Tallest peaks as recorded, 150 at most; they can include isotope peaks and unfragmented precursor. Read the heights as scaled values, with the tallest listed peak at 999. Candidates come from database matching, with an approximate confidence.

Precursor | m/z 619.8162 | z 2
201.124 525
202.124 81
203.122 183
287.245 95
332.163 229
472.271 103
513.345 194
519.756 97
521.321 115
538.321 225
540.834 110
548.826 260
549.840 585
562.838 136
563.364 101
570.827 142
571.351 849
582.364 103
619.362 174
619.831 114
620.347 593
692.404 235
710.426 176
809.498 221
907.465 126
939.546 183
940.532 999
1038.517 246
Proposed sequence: none found

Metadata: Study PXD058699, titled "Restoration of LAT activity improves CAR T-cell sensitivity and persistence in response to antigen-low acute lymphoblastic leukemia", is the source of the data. Species: Homo sapiens. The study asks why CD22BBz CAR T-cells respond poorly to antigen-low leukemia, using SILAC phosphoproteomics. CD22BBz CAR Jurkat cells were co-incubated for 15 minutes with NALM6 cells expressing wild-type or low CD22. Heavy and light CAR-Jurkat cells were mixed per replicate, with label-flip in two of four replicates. The proteins underwent trypsin digestion. Acquisition was done on Q Exactive HF-X. Note that fragments of known charge are reported as if singly charged.